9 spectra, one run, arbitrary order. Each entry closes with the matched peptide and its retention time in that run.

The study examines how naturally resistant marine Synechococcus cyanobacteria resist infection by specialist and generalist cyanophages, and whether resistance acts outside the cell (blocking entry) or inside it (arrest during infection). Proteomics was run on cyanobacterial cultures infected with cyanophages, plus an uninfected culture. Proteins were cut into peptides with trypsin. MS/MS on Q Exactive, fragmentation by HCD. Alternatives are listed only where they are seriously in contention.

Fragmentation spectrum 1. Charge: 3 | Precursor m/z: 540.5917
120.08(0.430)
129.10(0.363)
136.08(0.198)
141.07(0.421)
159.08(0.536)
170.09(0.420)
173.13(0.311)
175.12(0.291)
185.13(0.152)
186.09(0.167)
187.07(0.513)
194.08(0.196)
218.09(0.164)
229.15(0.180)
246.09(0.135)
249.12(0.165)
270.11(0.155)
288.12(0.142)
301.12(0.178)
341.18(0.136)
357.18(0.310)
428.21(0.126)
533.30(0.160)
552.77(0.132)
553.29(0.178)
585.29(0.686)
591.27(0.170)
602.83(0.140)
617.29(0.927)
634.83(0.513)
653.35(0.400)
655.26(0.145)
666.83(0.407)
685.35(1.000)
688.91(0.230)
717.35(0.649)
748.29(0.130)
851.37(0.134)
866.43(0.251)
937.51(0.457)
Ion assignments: 175.12 is y1 +R | 655.26 is y4 +WM[Oxidation]M[Oxidation] | 552.77 is y8++ | 617.29 is y9++ +E | 666.83 is y10++ +V | 717.35 is y11++ +T | 187.07 is b2 +GE | 288.12 is b3 +T | 866.43 is b8 | 591.27 is y4-CH4SO | 585.29 is y9-CH4SO++ | 634.83 is y10-CH4SO++ | 685.35 is y11-CH4SO++ | 270.11 is b3-H2O | 159.08 is a2
Proposed peptide: GETVERPPVWM[Oxidation]M[Oxidation]R
Match probability: 0.98
Runners-up: nothing close
Recorded at 112.8 min

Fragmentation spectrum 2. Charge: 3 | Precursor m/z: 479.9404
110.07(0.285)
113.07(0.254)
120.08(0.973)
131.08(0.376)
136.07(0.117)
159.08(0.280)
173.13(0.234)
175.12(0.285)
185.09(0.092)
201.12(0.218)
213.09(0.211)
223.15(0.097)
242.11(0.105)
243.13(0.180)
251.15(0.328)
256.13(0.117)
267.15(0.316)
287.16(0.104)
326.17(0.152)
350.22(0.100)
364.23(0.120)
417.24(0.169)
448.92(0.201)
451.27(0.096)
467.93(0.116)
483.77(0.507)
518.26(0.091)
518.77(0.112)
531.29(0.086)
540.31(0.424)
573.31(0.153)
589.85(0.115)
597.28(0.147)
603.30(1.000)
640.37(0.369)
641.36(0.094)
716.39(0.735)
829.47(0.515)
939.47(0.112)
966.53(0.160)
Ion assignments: 175.12 is y1 +R | 417.24 is y3 +LE | 603.30 is y5 +GE | 716.39 is y6 +L | 829.47 is y7 +L | 966.53 is y8 +H | 483.77 is y8++ | 540.31 is y9++ +L | 589.85 is y10++ +V | 640.37 is y11++ +T | 159.08 is b2 +GT | 242.11 is b3-H2O | 131.08 is a2 | 173.13 is internal TV-CO | 201.12 is internal TV | 223.15 is internal LH-CO | 243.13 is internal EL | 251.15 is internal LH | 350.22 is internal VLH | 364.23 is internal LHL | 451.27 is internal TVLH | 110.07 is Imm-H
Proposed peptide: GTTVLHLLGELER
Match probability: 0.99
Runners-up: nothing close
Recorded at 199.9 min

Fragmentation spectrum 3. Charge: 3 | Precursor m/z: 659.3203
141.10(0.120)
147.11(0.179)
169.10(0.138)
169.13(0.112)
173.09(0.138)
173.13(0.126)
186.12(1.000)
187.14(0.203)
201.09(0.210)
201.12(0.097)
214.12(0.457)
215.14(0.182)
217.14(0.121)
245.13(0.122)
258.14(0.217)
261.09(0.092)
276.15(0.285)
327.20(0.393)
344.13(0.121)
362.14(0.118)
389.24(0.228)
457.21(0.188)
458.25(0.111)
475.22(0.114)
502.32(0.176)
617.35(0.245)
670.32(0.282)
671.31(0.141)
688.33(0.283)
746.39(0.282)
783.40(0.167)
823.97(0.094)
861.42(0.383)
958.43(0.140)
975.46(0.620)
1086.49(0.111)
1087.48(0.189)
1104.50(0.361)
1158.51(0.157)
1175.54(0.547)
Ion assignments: 147.11 is y1 +K | 276.15 is y2 +E | 389.24 is y3 +I | 502.32 is y4 +L | 617.35 is y5 +D | 746.39 is y6 +E | 861.42 is y7 +D | 975.46 is y8 +N | 1104.50 is y9 +E | 1175.54 is y10 +A | 214.12 is b2 +NV | 327.20 is b3 +L | 458.25 is b4 +M | 688.33 is b6 +ET | 258.14 is y2-H2O | 958.43 is y8-NH3 | 1086.49 is y9-H2O | 1087.48 is y9-NH3 | 1158.51 is y10-NH3 | 670.32 is b6-H2O | 783.40 is b7-H2O | 186.12 is a2 | 173.09 is internal AE-CO | 187.14 is internal TI-CO | 201.09 is internal AE | 215.14 is internal TI | 217.14 is internal LM-CO | 245.13 is internal LM | 261.09 is internal ME | 344.13 is internal MET-H2O | 362.14 is internal MET | 475.22 is internal LMET
Proposed peptide: NVLMETIAENDEDLIEK
Match probability: 0.99
Runners-up: nothing close
Recorded at 210.5 min

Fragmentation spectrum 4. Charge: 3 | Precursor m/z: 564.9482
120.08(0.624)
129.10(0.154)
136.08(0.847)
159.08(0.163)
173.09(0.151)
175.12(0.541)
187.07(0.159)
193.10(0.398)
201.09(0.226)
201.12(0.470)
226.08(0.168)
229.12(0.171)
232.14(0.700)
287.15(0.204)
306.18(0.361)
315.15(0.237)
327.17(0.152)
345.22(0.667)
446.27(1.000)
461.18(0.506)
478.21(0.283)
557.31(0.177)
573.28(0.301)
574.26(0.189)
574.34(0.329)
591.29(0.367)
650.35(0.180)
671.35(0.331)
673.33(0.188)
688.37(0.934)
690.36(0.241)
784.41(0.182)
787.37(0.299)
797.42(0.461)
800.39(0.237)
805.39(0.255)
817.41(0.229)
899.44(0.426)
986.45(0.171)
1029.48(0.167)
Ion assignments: 175.12 is y1 +R | 232.14 is y2 +G | 345.22 is y3 +L | 446.27 is y4 +T | 688.37 is y6 +NQ | 817.41 is y7 +E | 315.15 is b2 +QW | 478.21 is b3 +Y | 591.29 is b4 +L | 690.36 is b5 +V | 805.39 is b6 +D | 557.31 is y5-NH3 | 671.35 is y6-NH3 | 800.39 is y7-NH3 | 986.45 is y9-NH3 | 461.18 is b3-NH3 | 573.28 is b4-H2O | 574.26 is b4-NH3 | 673.33 is b5-NH3 | 787.37 is b6-H2O | 287.15 is a2 | 159.08 is internal DA-CO | 173.09 is internal AE-CO | 187.07 is internal DA | 201.09 is internal AE | 136.08 is Imm-Y
Proposed peptide: QWYLVDAENQTLGR
Match probability: 0.99
Runners-up: nothing close
Recorded at 183.9 min

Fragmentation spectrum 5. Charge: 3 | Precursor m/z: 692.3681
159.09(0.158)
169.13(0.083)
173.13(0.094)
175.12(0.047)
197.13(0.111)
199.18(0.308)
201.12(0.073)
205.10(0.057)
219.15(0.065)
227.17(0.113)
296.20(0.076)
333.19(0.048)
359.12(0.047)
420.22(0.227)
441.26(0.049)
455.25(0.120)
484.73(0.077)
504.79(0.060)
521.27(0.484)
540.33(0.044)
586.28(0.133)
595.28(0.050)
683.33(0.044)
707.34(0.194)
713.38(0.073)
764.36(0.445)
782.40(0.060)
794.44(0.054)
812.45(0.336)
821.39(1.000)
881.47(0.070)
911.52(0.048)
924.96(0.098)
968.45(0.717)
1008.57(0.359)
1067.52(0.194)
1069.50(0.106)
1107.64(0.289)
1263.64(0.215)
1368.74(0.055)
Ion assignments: 175.12 is y1 +R | 333.19 is y3 +AS | 420.22 is y4 +S | 521.27 is y5 +T | 707.34 is y6 +W | 764.36 is y7 +G | 821.39 is y8 +G | 968.45 is y9 +F | 484.73 is y9++ | 1067.52 is y10 +V | 1263.64 is y12 +PV | 924.96 is y17++ | 227.17 is b2 +LI | 713.38 is b6 | 812.45 is b7 +V | 455.25 is b8++ +P | 1008.57 is b9 +V | 504.79 is b9++ | 1107.64 is b10 +V | 1368.74 is b13 +FGG | 794.44 is b7-H2O | 199.18 is a2 | 169.13 is internal VP-CO | 197.13 is internal VP | 205.10 is internal FG | 296.20 is internal VPV | 359.12 is internal DQD | 159.09 is Imm-W
Proposed peptide: LIDQDKVPVVFGGWTSASR
Match probability: 0.99
Runners-up: nothing close
Recorded at 188.0 min

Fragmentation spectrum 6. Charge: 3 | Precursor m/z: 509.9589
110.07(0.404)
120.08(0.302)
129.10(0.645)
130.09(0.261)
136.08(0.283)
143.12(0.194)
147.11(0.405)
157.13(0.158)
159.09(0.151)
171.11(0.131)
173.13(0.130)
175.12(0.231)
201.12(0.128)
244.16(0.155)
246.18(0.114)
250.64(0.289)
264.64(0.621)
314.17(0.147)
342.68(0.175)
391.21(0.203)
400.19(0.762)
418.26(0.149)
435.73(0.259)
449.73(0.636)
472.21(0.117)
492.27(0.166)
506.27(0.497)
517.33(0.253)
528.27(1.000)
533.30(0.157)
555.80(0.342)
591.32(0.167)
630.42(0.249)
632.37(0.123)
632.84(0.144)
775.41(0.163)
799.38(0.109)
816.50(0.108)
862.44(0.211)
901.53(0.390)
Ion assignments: 147.11 is y1 +K | 246.18 is y2 +V | 418.26 is y4 +AT | 517.33 is y5 +V | 630.42 is y6 +I | 901.53 is y9 +GDV | 391.21 is b3 +RYA | 528.27 is b4 +H | 264.64 is b4++ | 314.17 is b5++ +V | 342.68 is b6++ +G | 799.38 is b7 +D | 400.19 is b7++ | 449.73 is b8++ +V | 506.27 is b9++ +I | 555.80 is b10++ +V | 591.32 is b11++ +A | 129.10 is y1-H2O | 130.09 is y1-NH3 | 201.12 is y4-NH3++ | 632.84 is b12-H2O++ | 143.12 is internal VA-CO | 171.11 is internal VA | 110.07 is Imm-H | 136.08 is Imm-Y
Proposed peptide: RYAHVGDVIVATVK
Match probability: 0.99
Runners-up: nothing close
Recorded at 122.2 min

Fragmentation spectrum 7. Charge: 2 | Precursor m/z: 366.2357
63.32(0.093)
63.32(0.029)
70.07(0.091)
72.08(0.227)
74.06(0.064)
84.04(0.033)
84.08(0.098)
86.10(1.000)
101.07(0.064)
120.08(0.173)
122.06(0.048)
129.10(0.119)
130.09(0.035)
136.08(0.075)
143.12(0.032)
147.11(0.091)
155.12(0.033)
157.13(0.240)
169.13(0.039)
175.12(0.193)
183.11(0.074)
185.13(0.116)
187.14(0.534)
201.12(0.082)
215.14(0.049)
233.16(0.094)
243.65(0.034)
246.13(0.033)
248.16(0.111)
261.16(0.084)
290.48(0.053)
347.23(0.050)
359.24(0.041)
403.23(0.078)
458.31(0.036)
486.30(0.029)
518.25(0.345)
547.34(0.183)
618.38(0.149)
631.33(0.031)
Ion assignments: 147.11 is y1 +K | 248.16 is y2 +T | 347.23 is y3 +V | 547.34 is y5 +SL | 618.38 is y6 +A | 185.13 is b2 +LA | 129.10 is y1-H2O | 130.09 is y1-NH3 | 157.13 is a2 | 183.11 is internal SL-H2O | 201.12 is internal SL | 72.08 is Imm-V | 74.06 is Imm-T | 84.08 is Imm-K-NH3 | 86.10 is Imm-L/I
Proposed peptide: LASLVTK
Match probability: 0.95
Runners-up: nothing close
Recorded at 80.6 min

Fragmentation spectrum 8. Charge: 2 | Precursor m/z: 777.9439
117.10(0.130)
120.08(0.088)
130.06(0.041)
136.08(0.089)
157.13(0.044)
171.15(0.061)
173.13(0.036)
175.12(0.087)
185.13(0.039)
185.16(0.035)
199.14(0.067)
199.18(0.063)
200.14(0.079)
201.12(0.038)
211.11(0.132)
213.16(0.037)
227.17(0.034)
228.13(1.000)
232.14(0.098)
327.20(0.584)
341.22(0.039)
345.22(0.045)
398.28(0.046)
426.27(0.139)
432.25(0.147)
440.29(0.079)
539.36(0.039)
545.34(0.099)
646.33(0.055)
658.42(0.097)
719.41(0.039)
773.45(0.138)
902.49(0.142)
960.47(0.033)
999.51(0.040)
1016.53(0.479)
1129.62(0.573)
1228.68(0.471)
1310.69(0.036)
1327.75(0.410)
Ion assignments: 175.12 is y1 +R | 232.14 is y2 +G | 345.22 is y3 +L | 432.25 is y4 +S | 545.34 is y5 +L | 658.42 is y6 +I | 773.45 is y7 +D | 902.49 is y8 +E | 1016.53 is y9 +N | 1129.62 is y10 +L | 1228.68 is y11 +V | 1327.75 is y12 +V | 228.13 is b2 +VQ | 327.20 is b3 +V | 426.27 is b4 +V | 539.36 is b5 +L | 999.51 is y9-NH3 | 211.11 is b2-NH3 | 200.14 is a2 | 398.28 is a4 | 171.15 is internal VV-CO | 173.13 is internal LS-CO | 185.16 is internal VL-CO | 199.14 is internal VV | 199.18 is internal IL-CO | 201.12 is internal LS | 213.16 is internal VL | 227.17 is internal IL | 440.29 is internal QVVL
Proposed peptide: VQVVLNEDILSLGR
Match probability: 0.99
Runners-up: nothing close
Recorded at 202.8 min

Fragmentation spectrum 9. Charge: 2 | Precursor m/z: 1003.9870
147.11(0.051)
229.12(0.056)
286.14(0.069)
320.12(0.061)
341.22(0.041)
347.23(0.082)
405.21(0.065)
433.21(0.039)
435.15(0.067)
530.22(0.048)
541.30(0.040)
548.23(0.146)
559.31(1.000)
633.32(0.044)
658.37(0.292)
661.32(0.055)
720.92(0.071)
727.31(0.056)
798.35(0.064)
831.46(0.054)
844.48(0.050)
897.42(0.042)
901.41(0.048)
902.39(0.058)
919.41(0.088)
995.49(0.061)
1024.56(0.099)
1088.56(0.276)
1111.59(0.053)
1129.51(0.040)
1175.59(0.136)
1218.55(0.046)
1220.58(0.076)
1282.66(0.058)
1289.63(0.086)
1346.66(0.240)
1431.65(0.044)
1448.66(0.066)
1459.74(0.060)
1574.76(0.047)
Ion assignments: 147.11 is y1 +K | 347.23 is y3 +TV | 559.31 is y5 +PD | 658.37 is y6 +V | 844.48 is y8 +SV | 1088.56 is y10 +PM[Oxidation] | 1175.59 is y11 +S | 1289.63 is y12 +N | 1346.66 is y13 +G | 1459.74 is y14 +L | 1574.76 is y15 +D | 229.12 is b2 +LD | 286.14 is b3 +G | 433.21 is b4 +F | 548.23 is b5 +D | 661.32 is b6 +L | 919.41 is b9 +GNS | 1448.66 is b14 | 541.30 is y5-H2O | 1024.56 is y10-CH4SO | 1111.59 is y11-CH4SO | 1282.66 is y13-CH4SO | 530.22 is b5-H2O | 901.41 is b9-H2O | 902.39 is b9-NH3 | 1431.65 is b14-NH3 | 405.21 is a4 | 633.32 is a6 | 320.12 is internal DGF | 435.15 is internal DGFD
Proposed peptide: LDGFDLGNSPM[Oxidation]SVVPDTVK
Match probability: 0.99
Runners-up: nothing close
Recorded at 181.3 min